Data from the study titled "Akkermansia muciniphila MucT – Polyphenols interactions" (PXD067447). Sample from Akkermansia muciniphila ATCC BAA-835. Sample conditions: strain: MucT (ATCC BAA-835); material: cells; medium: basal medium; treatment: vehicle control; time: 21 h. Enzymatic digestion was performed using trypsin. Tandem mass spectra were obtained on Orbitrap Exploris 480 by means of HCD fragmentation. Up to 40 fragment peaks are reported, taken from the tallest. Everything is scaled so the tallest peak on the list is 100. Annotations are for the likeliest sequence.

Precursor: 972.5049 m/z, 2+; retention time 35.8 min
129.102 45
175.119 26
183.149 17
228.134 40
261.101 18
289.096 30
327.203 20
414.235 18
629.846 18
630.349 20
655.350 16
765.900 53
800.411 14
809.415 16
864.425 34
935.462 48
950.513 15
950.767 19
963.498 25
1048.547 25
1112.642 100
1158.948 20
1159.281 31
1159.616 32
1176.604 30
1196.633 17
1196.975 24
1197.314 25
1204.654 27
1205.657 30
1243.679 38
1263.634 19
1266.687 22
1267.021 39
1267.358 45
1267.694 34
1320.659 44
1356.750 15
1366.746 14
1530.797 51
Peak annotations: y1 +R at 175.119, y10 at 1112.642, y11 +M at 1243.679, y12 +L at 1356.750, precursor-H2O++ at 963.498
Leading candidate: AGWEGSLMPLINKETAAR
Match probability: 60%
Neutral mass: 1942.995 Da
Likely also present: LNVSPLGSGAIAGSTICLDR (2+), giving b2 at 228.134, b3 at 327.203, b4 at 414.235, y8 at 864.425, y9 at 935.462, y10 at 1048.547, y12 at 1176.604, y13 at 1263.634, y14 at 1320.659, y16 at 1530.797